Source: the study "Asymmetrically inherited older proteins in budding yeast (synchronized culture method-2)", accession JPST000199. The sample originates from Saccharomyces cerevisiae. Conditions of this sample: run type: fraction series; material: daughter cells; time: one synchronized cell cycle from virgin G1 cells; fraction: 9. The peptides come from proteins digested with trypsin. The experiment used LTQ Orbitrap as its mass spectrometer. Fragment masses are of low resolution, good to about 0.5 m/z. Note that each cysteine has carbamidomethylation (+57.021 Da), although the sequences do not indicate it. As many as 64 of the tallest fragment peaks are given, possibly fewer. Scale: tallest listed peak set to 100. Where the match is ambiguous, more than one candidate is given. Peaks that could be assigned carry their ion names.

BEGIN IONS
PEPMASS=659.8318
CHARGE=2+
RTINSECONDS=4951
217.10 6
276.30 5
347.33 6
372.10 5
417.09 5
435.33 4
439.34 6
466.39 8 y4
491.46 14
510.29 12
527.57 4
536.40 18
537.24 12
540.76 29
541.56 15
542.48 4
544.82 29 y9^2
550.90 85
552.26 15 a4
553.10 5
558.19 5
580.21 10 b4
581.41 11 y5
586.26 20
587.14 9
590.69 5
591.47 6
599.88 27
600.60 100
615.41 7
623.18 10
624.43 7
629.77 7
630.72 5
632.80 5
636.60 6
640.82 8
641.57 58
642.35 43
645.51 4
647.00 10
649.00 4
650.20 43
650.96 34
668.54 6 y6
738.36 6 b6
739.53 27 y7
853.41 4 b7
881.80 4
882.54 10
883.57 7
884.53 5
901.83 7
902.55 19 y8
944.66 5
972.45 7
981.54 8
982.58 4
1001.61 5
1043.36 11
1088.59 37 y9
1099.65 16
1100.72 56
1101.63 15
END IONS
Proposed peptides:
  VMWYASDLATR[Label:13C(6)] 99%
Intensity explained: 17%; Bonds covered: 6 of 10; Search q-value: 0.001; Protein: Glutathione reductase (GLR1, P41921); Measured neutral mass: 1317.649 Da; Residues the ladder does not order: V1-M2, L8-R11